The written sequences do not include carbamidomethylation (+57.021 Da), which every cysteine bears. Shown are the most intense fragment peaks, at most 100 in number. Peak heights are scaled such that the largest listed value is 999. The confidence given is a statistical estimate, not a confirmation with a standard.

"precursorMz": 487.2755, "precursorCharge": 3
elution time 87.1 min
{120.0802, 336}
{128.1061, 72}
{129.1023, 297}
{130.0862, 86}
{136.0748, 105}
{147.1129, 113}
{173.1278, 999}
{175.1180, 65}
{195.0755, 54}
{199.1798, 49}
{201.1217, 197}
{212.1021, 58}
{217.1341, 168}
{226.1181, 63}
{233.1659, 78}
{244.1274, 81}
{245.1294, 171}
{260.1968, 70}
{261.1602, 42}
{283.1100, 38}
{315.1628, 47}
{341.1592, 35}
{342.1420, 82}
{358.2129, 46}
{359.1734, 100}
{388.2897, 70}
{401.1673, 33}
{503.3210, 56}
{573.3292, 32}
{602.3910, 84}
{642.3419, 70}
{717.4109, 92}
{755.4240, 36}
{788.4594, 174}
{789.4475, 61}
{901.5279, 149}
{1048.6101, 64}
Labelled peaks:
y1 147.1129
y2 260.1968
y3 388.2897
y4 503.3210
y5 602.3910
y6 717.4109
y7 788.4594
y8 901.5279
y9 1048.6101
y10++ 573.3292
b2 201.1217
b3 315.1628
y1-H2O 129.1023
y1-NH3 130.0862
a2 173.1278
int(NP) 212.1021
int(PF-CO) 217.1341
int(FL-CO) 233.1659
int(DK) 244.1274
int(PF) 245.1294
int(FL) 261.1602
int(PFL) 358.2129
int(NPF) 359.1734
int(ADVD) 401.1673
immonium F 120.0802
Interpretation: TVNPFLADVDKLK
Confidence: 99%
Modified residues: none
Calculated monoisotopic mass: 1458.8082 Da
Precursor mass error: -2.4 ppm
Explained intensity: 83%
Bonds covered: 11 of 12
Order not shown by the fragments: T1-V2

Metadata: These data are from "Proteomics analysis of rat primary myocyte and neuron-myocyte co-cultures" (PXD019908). Species: Rattus norvegicus. Peptides were generated by digestion with trypsin. Note that the instrument was Q Exactive.